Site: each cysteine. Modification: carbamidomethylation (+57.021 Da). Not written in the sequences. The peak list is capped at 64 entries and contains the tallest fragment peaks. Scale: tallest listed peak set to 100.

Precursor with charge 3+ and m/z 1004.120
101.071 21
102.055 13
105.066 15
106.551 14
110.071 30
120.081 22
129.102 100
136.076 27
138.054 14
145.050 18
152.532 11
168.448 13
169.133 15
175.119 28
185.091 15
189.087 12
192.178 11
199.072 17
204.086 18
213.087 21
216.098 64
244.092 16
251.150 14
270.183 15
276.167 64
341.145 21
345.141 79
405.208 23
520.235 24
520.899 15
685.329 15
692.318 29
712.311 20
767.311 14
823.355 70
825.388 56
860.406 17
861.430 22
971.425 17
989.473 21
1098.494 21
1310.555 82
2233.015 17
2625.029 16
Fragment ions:
| m/z | ion |
|---|---|
| 101.071 | immonium Q |
| 102.055 | immonium E |
| 110.071 | immonium H |
| 120.081 | immonium F |
| 175.119 | y1+ |
| 185.091 | internal PD-CO |
| 199.072 | b2-NH3+ |
| 213.087 | internal PD |
| 216.098 | b2+ |
| 244.092 | internal DQ |
| 251.150 | internal HL |
| 276.167 | y2+ |
| 341.145 | internal PDQ |
| 345.141 | b3+ |
| 405.208 | y3+ |
| 520.235 | y4+ |
| 692.318 | y6+ |
| 712.311 | b6+ |
| 823.355 | y7+ |
| 825.388 | b7+ |
| 1098.494 | y9+ |
| 1310.555 | y11+ |
Putative IDs:
* SQEMVHLVN(deam)KESSETPDQFMTADETR, likely, 75%
* SQEMVHLVNKESSETPDQFMTADETR selected as M+1, long shot, 10%

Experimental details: The sample material stems from Homo sapiens. Recorded for this sample: material: fibroblast cells; treatment: interleukin 1-beta; extract: nuclear protein fraction; method: data-dependent LC-MS/MS, Q Exactive, label-free. Proteolysis: trypsin. Fragmentation technique: HCD.